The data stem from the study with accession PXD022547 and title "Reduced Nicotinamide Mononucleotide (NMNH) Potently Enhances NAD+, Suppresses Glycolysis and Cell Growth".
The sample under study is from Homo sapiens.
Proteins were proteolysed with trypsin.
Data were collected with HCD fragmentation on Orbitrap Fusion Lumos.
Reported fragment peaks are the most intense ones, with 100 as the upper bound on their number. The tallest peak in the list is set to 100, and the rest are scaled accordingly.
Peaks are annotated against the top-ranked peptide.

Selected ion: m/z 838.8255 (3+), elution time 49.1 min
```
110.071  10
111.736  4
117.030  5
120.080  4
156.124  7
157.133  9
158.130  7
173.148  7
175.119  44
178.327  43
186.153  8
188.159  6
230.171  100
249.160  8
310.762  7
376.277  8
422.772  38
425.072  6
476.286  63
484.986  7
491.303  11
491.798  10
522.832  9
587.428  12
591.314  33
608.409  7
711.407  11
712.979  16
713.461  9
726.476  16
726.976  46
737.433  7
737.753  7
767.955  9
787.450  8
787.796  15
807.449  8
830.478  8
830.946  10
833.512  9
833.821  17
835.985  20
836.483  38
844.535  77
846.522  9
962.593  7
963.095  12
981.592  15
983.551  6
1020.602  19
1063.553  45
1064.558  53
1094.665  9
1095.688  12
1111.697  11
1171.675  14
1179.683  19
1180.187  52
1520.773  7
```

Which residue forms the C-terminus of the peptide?
The residue is arginine (R).

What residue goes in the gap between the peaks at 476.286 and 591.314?
Measured gap 115.028 versus residue mass 115.027: a match to aspartate (D).

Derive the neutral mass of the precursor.
Computed: 2513.455 Da. Method: (m/z − 1.00728) × 3.

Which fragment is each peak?
175.119	y1 +R
476.286	y4 +STL
591.314	y5 +D
1063.553	y9
835.985	y12 2+ +HLK(tmt)
587.428	b1 +(tmt)-K(tmt)
844.535	b4 +AAD
422.772	b4 2+
981.592	b5 +H
491.303	b5 2+
1094.665	b6 +L
726.476	b7 2+ +K(tmt)
962.593	b11 2+
608.409	internal-HLK(tmt)
110.071	imm(H)
120.080	imm(F)
230.171	cleaved tag
836.483	y12 2+ isotope
963.095	b11 2+ isotope
1064.558	y9 isotope

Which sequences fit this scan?
(tmt)-K(tmt)AADHLK(tmt)PFLDDSTLR
Estimated confidence: almost certain, 99%
Alternative assignments: n/a

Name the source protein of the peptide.
U4/U6 small nuclear ribonucleoprotein Prp3 (PRPF3, O43395), residues 46 to 61.

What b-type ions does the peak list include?
b1, b4, b5, b6, b7 and b11.